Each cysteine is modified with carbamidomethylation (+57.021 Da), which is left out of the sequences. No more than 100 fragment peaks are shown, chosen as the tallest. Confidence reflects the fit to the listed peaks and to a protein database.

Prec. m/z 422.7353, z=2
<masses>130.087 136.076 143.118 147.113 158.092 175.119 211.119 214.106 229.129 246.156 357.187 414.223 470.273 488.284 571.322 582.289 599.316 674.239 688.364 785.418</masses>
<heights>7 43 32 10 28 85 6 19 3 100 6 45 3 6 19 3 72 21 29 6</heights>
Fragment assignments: 175.12 y1+, 246.16 y2+, 488.28 y4+, 688.36 y6+, 357.19 b3+, 470.27 b4+, 599.32 b5+, 158.09 y1-NH3+, 229.13 y2-NH3+, 582.29 b5-NH3+, 571.32 a5+, 414.22 parent-NH3++
Ranked matches: {"REAIEAR": 0.95, "RAELEAR": 0.05}
Different peptides fit this precursor.
Modifications: none | Calculated monoisotopic mass: 843.4563 Da | Mass error: -0.3 ppm | Share of listed intensity explained: 74% | Bond coverage: 5 of 6 | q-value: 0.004

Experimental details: Proteolysis was carried out with trypsin. Instrument: Q Exactive.